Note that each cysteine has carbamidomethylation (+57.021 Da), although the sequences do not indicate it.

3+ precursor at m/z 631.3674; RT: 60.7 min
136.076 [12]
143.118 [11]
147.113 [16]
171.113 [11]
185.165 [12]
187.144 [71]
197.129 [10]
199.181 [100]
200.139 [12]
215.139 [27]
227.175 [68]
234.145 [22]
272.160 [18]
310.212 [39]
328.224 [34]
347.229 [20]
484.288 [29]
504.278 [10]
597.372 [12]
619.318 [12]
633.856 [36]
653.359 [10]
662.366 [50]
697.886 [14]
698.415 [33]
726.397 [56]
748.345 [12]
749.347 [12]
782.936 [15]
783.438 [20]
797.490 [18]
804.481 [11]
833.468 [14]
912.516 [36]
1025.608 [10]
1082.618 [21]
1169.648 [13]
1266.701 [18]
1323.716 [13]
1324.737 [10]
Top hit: ILTIGAGPSGLDVTLHLSK
Chance of being right: 0.99
Elemental formula: C85H146N22O26 | Theoretical neutral mass: 1891.0779 Da | Error: +1.3 ppm | Explained intensity: 89% | From protein: Flavin-containing monooxygenase (PSYICH_LOCUS2990, A0A9P0CP88) | Location: 187-205 | Taxon: Psylliodes chrysocephalus
Identified fragments:
- 199.181: a2
- 187.144: internal LT-CO
- 227.175: b2
- 726.397: y15++
- 662.366: y13++
- 310.212: b3-H2O
- 633.856: y12++
- 912.516: y8
- 328.224: b3
- 698.415: y6
- 484.288: y4
- 215.139: internal LT
- 234.145: y2
- 1082.618: y10
- 783.438: y16++ isotope
- 347.229: y3
- 272.160: internal TIG
- 1266.701: y12
- 797.490: y7
- 147.113: y1
- 782.936: y16++
- 833.468: y17++
- 697.886: y14++
- 1169.648: y11
- 1323.716: y13
- 597.372: y5
- 171.113: internal IG
- 143.118: internal IG-CO
- 653.359: y13-H2O++
- 197.129: internal LT-H2O
- 1025.608: y9

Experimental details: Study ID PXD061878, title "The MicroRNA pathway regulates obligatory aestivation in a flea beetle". Biological source: Psylliodes chrysocephalus. Recorded for this sample: material: whole body, adult females (pool of 4). Enzyme used for proteolysis: trypsin. Peptides were fragmented with HCD and the spectra were recorded on Q Exactive.